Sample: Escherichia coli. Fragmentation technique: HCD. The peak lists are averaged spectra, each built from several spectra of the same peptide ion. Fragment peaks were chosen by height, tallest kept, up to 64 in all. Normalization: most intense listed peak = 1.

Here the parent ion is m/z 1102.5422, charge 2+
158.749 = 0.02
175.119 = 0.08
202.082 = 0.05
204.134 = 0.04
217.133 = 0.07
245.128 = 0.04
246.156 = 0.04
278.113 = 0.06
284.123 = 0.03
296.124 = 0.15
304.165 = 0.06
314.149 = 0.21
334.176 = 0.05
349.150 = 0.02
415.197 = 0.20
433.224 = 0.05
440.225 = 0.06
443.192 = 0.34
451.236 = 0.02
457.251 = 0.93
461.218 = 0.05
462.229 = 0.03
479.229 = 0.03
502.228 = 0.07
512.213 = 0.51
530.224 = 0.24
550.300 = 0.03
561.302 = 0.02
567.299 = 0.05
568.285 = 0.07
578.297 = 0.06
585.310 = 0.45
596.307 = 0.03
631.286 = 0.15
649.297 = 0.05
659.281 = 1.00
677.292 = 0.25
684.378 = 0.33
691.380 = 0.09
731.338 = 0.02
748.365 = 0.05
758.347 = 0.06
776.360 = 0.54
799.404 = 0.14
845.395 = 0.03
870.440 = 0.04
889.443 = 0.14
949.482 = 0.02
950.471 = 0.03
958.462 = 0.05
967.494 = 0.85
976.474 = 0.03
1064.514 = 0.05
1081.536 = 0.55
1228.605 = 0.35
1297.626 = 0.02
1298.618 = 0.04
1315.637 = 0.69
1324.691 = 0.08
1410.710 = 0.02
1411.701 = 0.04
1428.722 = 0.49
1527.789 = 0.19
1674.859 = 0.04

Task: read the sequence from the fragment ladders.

In neutral form, the 2+ precursor at m/z 1102.5422 has a mass of 2203.070 Da.

The y series is read from the C-terminus and starts from water plus a proton (19.018):
y1 175.119: +156.101 = R
y2 246.156: +71.037 = A
y4 457.251: +211.095 = perhaps N + P (order unknown)
y5 585.310: +128.059 = Q
y6 684.378: +99.068 = V
y7 799.404: +115.026 = D
y8 870.440: +71.036 = A
y9 967.494: +97.054 = P
y10 1081.536: +114.042 = N
y11 1228.605: +147.069 = F
y12 1315.637: +87.032 = S
y13 1428.722: +113.085 = L/I
y14 1527.789: +99.067 = V
y15 1674.859: +147.070 = F
Step from the final y ion to the whole peptide (MH+): 529.22 = an unread stretch

The b-ion series, read from the N-terminus, with a start of 1.007 (one proton):
b(n) 296.124: +295.117 = an unread stretch
b(n) 443.192: +147.068 = F
b(n) 530.224: +87.032 = S
b(n) 677.292: +147.068 = F
b(n) 776.360: +99.068 = V
b(n) 889.443: +113.083 = L/I
b(n) 976.474: +87.031 = S

That gives [295.117]FSFVLSFNPADVQ[211.095]AR; these steps do not settle the rest. I and L are not distinguished.

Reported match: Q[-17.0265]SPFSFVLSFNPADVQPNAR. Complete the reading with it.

The gap of 295.117 is Q[-17.0265]SP, calculated 295.117.
The gap of 211.095 is PN, calculated 211.096.
Peptide mass: 2203.070 Da (calculated).

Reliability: 99%
Ion assignments: b6-H2O+ at 659.281, y4+ at 457.251, y9+ at 967.494, y12+ at 1315.637, y10+ at 1081.536, b7+ at 776.360, b5-H2O+ at 512.213, y13+ at 1428.722, y5+ at 585.310, y11+ at 1228.605, b4+ at 443.192, y6+ at 684.378, b6+ at 677.292, b5+ at 530.224, a4+ at 415.197, y14+ at 1527.789, b3+ at 296.124, y7+ at 799.404, b8+ at 889.443, PFSFVL internal at 691.380, y1+ at 175.119, PF-CO internal at 217.133, y5-NH3+ at 568.285, a5+ at 502.228, y4-NH3+ at 440.225, PFSFV internal at 578.297, b3-H2O+ at 278.113, b7-H2O+ at 758.347, a7+ at 748.365, y10-NH3+ at 1064.514, a6+ at 649.297, b9-H2O+ at 958.462, SFV internal at 334.176, y13-NH3+ at 1411.701, y12-NH3+ at 1298.618, y8+ at 870.440, y2+ at 246.156, y15+ at 1674.859, PF internal at 245.128, b9+ at 976.474, y9-NH3+ at 950.471, PFSF internal at 479.229, LSFN internal at 462.229, PAD internal at 284.123, y12-H2O+ at 1297.626, y13-H2O+ at 1410.710, y9-H2O+ at 949.482, SFN internal at 349.150